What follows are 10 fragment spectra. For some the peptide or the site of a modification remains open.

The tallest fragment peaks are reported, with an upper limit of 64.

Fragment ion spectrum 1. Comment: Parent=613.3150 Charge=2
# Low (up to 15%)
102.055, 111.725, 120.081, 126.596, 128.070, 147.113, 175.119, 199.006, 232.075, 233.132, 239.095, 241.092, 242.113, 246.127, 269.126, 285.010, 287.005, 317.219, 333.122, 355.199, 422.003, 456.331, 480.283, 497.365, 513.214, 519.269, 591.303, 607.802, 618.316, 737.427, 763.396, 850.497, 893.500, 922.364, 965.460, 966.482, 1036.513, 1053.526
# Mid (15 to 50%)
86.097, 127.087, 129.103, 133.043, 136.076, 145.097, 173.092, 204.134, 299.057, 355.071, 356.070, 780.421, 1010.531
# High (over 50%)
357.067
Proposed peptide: TAC(cam)IEK(carb)YIGK - 90%
Peak identities:
imm(L/I)	86.097
imm(E)	102.055
y1-H2O	129.103
imm(C(cam))	133.043
imm(Y)	136.076
a2	145.097
y1	147.113
b2	173.092
y2	204.134
y3	317.219
b3	333.122
y4	480.283
y6-NH3	763.396
y6	780.421
y7	893.500
y8-NH3	1036.513
y8	1053.526

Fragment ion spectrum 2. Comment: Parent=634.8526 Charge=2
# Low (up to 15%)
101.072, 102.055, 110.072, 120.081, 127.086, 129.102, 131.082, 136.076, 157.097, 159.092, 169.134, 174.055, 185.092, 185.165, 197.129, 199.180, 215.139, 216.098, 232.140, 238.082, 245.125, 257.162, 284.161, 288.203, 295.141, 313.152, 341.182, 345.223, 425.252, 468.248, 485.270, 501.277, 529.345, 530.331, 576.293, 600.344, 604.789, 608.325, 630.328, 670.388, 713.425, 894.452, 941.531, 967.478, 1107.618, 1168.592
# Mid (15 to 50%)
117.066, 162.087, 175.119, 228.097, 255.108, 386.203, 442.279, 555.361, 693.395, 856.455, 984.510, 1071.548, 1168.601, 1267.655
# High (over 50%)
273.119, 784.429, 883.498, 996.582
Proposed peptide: (cam)-SQIVNDLPLGR - 75%
Peak identities:
imm(Q)	101.072
a1	117.066
y1	175.119
y2	232.140
a2	245.125
b2-H2O	255.108
b2	273.119
y3	345.223
b3	386.203
y4-NH3	425.252
y4	442.279
b4-NH3	468.248
b4	485.270
y5	555.361
y6	670.388
y7	784.429
y8	883.498
y9	996.582
y10-NH3	1107.618

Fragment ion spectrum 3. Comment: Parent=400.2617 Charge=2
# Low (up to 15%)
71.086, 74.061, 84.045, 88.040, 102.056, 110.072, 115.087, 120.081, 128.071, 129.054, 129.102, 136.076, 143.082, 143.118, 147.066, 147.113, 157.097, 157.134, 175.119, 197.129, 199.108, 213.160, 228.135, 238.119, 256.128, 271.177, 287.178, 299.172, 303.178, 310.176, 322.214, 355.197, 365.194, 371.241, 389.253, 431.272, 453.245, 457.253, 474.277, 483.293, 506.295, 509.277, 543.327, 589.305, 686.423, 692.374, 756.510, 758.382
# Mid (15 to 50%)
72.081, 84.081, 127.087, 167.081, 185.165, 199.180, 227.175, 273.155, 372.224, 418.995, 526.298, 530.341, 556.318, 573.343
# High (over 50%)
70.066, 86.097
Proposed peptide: LLVK(carb)AGR - 90%
Peak identities:
imm(V)	72.081
imm(L/I)	86.097
y1	175.119
a2	199.180
b2	227.175
y5(2+)	287.178
y3	303.178
y4-NH3	457.253
y4	474.277
y5-NH3	556.318
y5	573.343
y6	686.423

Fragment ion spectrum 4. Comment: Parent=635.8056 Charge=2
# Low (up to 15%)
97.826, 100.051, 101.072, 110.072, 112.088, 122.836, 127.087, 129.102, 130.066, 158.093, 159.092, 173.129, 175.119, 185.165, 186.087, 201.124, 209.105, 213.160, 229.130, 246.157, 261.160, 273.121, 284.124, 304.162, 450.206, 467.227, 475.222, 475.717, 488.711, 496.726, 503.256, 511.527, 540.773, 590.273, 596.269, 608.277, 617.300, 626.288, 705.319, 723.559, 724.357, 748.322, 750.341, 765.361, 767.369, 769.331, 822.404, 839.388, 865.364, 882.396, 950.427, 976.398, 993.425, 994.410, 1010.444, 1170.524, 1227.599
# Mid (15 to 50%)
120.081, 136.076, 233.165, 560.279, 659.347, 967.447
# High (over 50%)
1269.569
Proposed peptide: FIQDK(carb)EYER - 90%
Peak identities:
imm(Q)	101.072
imm(R-NH3)	112.088
imm(F)	120.081
imm(Y)	136.076
y1-NH3	158.093
y1	175.119
a2	233.165
b2	261.160
y2	304.162
y3	467.227
b7-H2O(2+)	475.222
b7-NH3(2+)	475.717
y7-H2O(2+)	496.726
y4	596.269
y5-NH3	750.341
y5	767.369
y6-NH3	865.364
y6	882.396
b7-NH3	950.427
b7	967.447
y7-NH3	993.425
y7	1010.444

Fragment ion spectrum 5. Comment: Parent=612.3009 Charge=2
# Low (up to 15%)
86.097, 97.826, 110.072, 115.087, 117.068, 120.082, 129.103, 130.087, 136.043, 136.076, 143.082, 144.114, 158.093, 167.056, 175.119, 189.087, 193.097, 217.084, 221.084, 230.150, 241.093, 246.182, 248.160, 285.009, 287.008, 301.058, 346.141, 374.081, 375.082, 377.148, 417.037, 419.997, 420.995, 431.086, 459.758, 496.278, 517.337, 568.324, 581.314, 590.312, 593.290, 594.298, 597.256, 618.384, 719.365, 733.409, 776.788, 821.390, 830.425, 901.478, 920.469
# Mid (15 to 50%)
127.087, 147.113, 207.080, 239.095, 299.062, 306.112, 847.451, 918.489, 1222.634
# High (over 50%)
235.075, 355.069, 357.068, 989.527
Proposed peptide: AM(diox)AANDTTGLVK - 85%
Peak identities:
imm(L/I)	86.097
AA-CO internal	115.087
y1-H2O	129.103
y1-NH3	130.087
AA internal	143.082
y1	147.113
DT-CO internal	189.087
a2	207.080
DT internal	217.084
b2	235.075
y2	246.182
b3	306.112
b4	377.148
y5	517.337
y6	618.384
y7	733.409
y8-NH3	830.425
y8	847.451
y9	918.489
y10	989.527

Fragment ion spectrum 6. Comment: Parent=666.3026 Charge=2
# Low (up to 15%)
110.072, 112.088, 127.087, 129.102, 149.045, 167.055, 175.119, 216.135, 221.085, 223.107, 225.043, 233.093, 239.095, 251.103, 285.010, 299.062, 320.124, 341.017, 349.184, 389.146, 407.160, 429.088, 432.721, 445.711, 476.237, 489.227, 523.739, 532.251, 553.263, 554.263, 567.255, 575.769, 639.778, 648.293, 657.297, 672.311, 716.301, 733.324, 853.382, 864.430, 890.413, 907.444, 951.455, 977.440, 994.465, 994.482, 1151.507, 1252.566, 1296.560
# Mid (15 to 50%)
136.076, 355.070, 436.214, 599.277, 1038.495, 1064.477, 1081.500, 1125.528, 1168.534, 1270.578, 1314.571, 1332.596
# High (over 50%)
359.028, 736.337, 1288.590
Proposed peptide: unassigned

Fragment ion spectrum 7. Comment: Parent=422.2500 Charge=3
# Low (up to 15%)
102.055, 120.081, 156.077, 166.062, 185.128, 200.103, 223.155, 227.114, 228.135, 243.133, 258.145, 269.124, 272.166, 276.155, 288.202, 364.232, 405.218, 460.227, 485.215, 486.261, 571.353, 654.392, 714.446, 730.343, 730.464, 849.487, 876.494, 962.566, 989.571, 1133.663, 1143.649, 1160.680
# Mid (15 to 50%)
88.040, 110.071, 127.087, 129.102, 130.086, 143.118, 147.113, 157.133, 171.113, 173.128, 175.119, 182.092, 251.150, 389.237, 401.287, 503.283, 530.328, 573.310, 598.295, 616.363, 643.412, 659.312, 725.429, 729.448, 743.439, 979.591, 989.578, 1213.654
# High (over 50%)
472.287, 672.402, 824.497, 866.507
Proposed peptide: NK(carb)IHIINLEK - 90%
Peak identities:
imm(E)	102.055
imm(H)	110.071
y1-H2O	129.102
y1-NH3	130.086
y1	147.113
y2-H2O	258.145
b2-NH3	269.124
y2	276.155
IHI internal	364.232
y3	389.237
y4-NH3	486.261
y4	503.283
y5	616.363
y6	729.448
y7-NH3	849.487
y7	866.507
b7	876.494
y8-NH3	962.566
y8	979.591
b8	989.578
y9-NH3	1133.663

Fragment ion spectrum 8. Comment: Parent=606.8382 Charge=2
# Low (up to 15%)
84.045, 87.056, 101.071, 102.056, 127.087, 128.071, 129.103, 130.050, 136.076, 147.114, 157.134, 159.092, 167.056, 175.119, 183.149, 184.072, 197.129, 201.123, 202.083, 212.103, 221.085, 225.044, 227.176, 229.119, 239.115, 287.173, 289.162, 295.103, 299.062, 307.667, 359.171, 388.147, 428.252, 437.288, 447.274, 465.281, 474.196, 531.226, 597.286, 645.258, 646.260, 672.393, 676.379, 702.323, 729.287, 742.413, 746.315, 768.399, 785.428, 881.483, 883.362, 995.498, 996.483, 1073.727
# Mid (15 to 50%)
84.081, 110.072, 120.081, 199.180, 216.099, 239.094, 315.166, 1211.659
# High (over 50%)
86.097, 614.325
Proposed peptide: (carb)-ASILADPAGARK - 40%
Peak identities:
imm(K-NH3)	84.081
imm(L/I)	86.097
a1	87.056
y1-H2O	129.103
y1	147.114
b2-H2O	184.072
b2	202.083
a3	287.173
b3	315.166
b4	428.252
y8-NH3	768.399
y8	785.428
y9-NH3	881.483

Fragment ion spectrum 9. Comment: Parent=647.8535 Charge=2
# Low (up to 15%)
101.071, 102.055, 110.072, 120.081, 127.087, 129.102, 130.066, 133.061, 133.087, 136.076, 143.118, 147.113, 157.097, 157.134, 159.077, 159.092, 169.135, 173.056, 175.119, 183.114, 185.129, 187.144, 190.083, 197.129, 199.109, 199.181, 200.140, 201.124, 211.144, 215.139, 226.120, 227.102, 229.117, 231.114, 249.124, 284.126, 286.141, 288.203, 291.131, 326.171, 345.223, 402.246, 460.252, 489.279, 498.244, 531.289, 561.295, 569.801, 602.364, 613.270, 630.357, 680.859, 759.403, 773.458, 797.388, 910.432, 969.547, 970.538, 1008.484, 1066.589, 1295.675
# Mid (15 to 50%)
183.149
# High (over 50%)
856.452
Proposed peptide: DLPLPEVAD(cam)LR - 75%
Peak identities:
imm(E)	102.055
y1	175.119
LP-CO internal	183.149
PE-CO internal	199.109
a2	201.124
LP internal	211.144
PE internal	227.102
b2	229.117
D(cam)L internal	286.141
y2	288.203
b3	326.171
y3	460.252
y4	531.289
y5	630.357
y6	759.403
y7	856.452
y9	1066.589

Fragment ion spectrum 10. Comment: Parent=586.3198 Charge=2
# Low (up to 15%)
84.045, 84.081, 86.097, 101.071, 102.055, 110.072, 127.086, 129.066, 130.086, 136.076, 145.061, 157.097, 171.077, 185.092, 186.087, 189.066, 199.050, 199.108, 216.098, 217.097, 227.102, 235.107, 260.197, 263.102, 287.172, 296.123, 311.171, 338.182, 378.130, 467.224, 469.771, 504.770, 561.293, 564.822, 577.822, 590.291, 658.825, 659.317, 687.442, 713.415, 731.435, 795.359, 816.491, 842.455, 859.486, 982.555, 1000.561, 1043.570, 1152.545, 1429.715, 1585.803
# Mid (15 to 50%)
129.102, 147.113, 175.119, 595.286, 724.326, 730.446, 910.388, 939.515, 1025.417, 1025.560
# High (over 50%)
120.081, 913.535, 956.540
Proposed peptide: AGSPEAEK(carb)VIK - 90%
Peak identities:
imm(E-H2O)	84.045
imm(K-NH3)	84.081
imm(L/I)	86.097
a2	101.071
imm(E)	102.055
b2	129.066
y1-H2O	129.102
y1-NH3	130.086
y1	147.113
b3	216.098
y2	260.197
y8-H2O(2+)	469.771
y6-NH3	713.415
y6	730.446
b8-H2O	795.359
y7-NH3	842.455
y7	859.486
y8-NH3	939.515
y8	956.540
y9-H2O	1025.560
y9	1043.570

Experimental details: Sample organism: Pseudomonas aeruginosa BWHPSA046. Target proteins of the cyclophostin/cyclipostin analog inhibitor probe CyC32yne were captured from a total lysate of Pseudomonas aeruginosa PAO1 by click-chemistry activity-based protein profiling. Probe-treated lysate was compared with a DMSO control lysate by label-free proteomics. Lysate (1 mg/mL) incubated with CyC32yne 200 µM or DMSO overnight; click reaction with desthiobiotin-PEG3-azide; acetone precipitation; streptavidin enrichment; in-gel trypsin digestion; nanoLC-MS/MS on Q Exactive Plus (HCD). Digested with trypsin. Measured on Q Exactive Plus. Fragment peaks have been charge-reduced to 1+ wherever their charge could be determined.